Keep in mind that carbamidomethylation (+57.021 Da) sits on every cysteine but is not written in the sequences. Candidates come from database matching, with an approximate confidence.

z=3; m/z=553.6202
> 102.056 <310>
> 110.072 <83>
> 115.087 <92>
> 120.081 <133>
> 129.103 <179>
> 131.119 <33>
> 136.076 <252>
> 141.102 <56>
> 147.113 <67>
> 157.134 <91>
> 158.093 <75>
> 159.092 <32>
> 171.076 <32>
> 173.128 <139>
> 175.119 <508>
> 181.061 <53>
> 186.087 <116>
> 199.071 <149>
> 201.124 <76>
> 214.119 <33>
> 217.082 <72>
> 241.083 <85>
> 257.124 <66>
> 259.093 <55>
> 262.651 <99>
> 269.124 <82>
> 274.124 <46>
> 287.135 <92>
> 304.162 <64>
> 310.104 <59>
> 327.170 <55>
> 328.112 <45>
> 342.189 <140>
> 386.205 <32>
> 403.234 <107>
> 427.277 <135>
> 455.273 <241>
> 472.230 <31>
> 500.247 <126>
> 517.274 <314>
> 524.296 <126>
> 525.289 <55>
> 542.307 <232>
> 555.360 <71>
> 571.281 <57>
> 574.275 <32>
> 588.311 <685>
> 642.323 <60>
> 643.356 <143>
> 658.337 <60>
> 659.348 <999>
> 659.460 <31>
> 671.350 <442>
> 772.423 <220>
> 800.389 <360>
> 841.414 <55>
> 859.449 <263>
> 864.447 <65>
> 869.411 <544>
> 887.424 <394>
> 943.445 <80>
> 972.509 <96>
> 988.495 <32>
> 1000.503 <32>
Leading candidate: RANLSEESLAANVER (99%)
Molecular formula: C67H115N23O26; Backbone bonds with an ion: 12 of 14; From protein: 60S ribosomal protein L13 (un-25, Q7S709); Taxon: Neurospora crassa; Residues whose order the peaks leave open: R1-N3
Peaks accounted for:
> 102.056 <310> [E immonium]
> 110.072 <83> [none]
> 115.087 <92> [none]
> 120.081 <133> [none]
> 129.103 <179> [none]
> 131.119 <33> [none]
> 136.076 <252> [none]
> 141.102 <56> [none]
> 147.113 <67> [none]
> 157.134 <91> [none]
> 158.093 <75> [y1-NH3]
> 159.092 <32> [none]
> 171.076 <32> [none]
> 173.128 <139> [internal LS-CO]
> 175.119 <508> [y1]
> 181.061 <53> [none]
> 186.087 <116> [internal AN]
> 199.071 <149> [internal SE-H2O]
> 201.124 <76> [internal LS]
> 214.119 <33> [internal NV]
> 217.082 <72> [internal SE]
> 241.083 <85> [internal EE-H2O]
> 257.124 <66> [internal AAN]
> 259.093 <55> [internal EE]
> 262.651 <99> [b5-H2O++]
> 269.124 <82> [none]
> 274.124 <46> [none]
> 287.135 <92> [y2-NH3]
> 304.162 <64> [y2]
> 310.104 <59> [none]
> 327.170 <55> [b6-H2O++]
> 328.112 <45> [none]
> 342.189 <140> [b3]
> 386.205 <32> [y3-NH3]
> 403.234 <107> [y3]
> 427.277 <135> [a4]
> 455.273 <241> [b4]
> 472.230 <31> [none]
> 500.247 <126> [y4-NH3]
> 517.274 <314> [y4]
> 524.296 <126> [b5-H2O]
> 525.289 <55> [none]
> 542.307 <232> [b5]
> 555.360 <71> [none]
> 571.281 <57> [y5-NH3]
> 574.275 <32> [none]
> 588.311 <685> [y5]
> 642.323 <60> [y6-NH3]
> 643.356 <143> [a6]
> 658.337 <60> [none]
> 659.348 <999> [y6]
> 659.460 <31> [none]
> 671.350 <442> [b6]
> 772.423 <220> [y7]
> 800.389 <360> [b7]
> 841.414 <55> [none]
> 859.449 <263> [none]
> 864.447 <65> [none]
> 869.411 <544> [b8-H2O]
> 887.424 <394> [b8]
> 943.445 <80> [none]
> 972.509 <96> [a9]
> 988.495 <32> [none]
> 1000.503 <32> [b9]

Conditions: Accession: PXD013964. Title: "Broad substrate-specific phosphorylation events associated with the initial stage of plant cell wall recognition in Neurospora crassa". The sample material stems from Neurospora crassa. Conditions of this sample: strain: FGSC 2489; genotype: wild type; medium: Vogel's salts, pre-grown on 2% sucrose; treatment: D-galacturonic acid + L-rhamnose; dose: 1 mM each; time: 2 minute. Proteolytic enzyme: trypsin. The peptides were measured on Q Exactive.